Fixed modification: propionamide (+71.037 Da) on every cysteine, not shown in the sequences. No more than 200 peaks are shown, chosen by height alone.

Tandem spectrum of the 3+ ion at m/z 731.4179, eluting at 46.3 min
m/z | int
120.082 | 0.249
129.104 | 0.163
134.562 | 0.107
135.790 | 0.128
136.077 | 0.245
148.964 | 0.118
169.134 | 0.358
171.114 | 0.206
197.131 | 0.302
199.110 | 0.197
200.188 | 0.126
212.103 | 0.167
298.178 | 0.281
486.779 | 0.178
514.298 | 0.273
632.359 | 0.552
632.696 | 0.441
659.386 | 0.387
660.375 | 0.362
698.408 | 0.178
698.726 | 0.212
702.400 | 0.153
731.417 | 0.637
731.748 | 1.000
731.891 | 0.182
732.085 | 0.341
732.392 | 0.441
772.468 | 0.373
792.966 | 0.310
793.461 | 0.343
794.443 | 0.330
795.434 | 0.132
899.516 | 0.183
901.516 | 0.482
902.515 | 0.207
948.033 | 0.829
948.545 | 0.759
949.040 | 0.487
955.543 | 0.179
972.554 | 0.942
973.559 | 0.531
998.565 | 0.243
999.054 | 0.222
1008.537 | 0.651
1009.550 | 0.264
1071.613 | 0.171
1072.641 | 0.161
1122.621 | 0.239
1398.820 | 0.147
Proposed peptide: VPTPNVSVVDLVAELARPTSK (prob. 0.99)
PTMs: none
Elemental formula: C97H166N26O31
Precursor error: +4.8 ppm
Matched intensity: 69%
Bonds covered: 11 of 20
Precursor neutral mass: 2191.232 Da
Peak labels: precursor³⁺ isotope at 731.75 | y9 at 972.55 | y18²⁺ at 948.03 | b10 at 1008.54 | precursor³⁺ at 731.42 | y18³⁺ at 632.36 | y9 isotope at 973.56 | y8 at 901.52 | y18³⁺ isotope at 632.70 | y6 at 659.39 | y7 at 772.47 | a2 at 169.13 | y15²⁺ isotope at 793.46 | precursor³⁺ 2nd isotope at 732.09 | b8 at 794.44 | y15²⁺ at 792.97 | b2 at 197.13 | b3 at 298.18 | y19²⁺ at 998.57 | y8 isotope at 902.52 | int(VA) at 171.11 | int(PT) at 199.11 | y17²⁺ at 899.52 | y9-NH3 at 955.54 | y9²⁺ at 486.78 | y10 at 1071.61 | int(PN) at 212.10 | y1-H2O at 129.10 | y13 at 1398.82

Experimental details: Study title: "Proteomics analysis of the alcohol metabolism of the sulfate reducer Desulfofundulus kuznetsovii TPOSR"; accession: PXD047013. Sample origin: Desulfofundulus sp. TPOSR. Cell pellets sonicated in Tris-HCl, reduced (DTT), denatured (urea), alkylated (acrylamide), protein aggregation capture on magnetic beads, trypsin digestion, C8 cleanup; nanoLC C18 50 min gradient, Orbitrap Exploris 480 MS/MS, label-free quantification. Sample details: strain: TPOSR (DSM 110707); genome: GCF_011393055.1; material: cells; treatment: lactate (20 mM) as electron donor; time: mid-exponential phase. The digesting enzyme was trypsin. Tandem mass spectra were obtained on Orbitrap Exploris 480 by means of HCD fragmentation.